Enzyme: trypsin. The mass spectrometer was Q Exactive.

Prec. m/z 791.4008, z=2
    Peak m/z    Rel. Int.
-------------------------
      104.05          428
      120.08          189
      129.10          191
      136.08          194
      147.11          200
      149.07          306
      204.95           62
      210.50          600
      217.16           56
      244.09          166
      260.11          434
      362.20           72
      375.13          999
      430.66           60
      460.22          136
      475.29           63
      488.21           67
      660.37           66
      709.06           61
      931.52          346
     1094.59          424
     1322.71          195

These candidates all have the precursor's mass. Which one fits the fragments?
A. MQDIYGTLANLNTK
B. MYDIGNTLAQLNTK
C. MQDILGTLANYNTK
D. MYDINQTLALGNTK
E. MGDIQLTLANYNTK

It's A: MQDIYGTLANLNTK. How many b and y ions match? 10 for A, 3 for B, 7 for C, 2 for D and 2 for E.

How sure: 99%
Ion assignments: b_3 at 375.13 | b_2 at 260.11 | Imm-M at 104.05 | y_10 at 1094.59 | y_9 at 931.52 | y_1 at 147.11 | y_12 at 1322.71 | Imm-Y at 136.08 | y_1-18 at 129.10 | internal-QD at 244.09 | a_4 at 460.22 | y_3 at 362.20 | b_4 at 488.21 | y_6 at 660.37 | y_4 at 475.29